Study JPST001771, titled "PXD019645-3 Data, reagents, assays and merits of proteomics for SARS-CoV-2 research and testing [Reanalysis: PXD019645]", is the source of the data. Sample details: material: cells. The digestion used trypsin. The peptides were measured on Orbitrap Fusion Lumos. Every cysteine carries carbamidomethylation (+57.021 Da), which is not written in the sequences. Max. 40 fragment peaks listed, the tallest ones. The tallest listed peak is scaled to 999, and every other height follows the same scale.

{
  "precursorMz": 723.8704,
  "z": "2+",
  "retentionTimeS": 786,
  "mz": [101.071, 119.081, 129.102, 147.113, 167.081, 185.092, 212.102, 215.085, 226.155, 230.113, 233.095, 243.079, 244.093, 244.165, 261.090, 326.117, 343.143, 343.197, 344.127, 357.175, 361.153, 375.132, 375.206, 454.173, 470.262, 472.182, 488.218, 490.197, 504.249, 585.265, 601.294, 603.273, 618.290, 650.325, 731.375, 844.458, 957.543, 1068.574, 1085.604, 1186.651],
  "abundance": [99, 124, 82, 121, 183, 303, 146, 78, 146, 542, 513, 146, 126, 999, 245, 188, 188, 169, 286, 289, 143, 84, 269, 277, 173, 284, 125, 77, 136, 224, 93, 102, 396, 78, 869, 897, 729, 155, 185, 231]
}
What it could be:
1) EMTQLILNEMPK - 0.99
PTMs: none | Formula: C62H107N15O20S2 | Theoretical neutral mass: 1445.7258 Da | Precursor error: +0.3 ppm | Bonds covered: 10 of 11 | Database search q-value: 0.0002 | Observed mass: 1445.726 Da | Order taken from the database: E1-M2
Annotation:
101.071 imm Q
129.102 y1-H2O
147.113 y1
212.102 internal-TQ-H2O
226.155 y2-H2O
230.113 internal-TQ
233.095 a2
243.079 b2-H2O
244.093 internal-NE
244.165 y2
261.090 b2
343.143 internal-MTQ-H2O
343.197 internal-TQL
344.127 b3-H2O
357.175 internal-LNE
361.153 internal-MTQ
375.132 internal-NEM
375.206 y3
470.262 internal-ILNE
472.182 b4-H2O
488.218 internal-LNEM
490.197 b4
504.249 y4
585.265 b5-H2O
618.290 y5
731.375 y6
844.458 y7
957.543 y8
1068.574 y9-NH3
1085.604 y9
1186.651 y10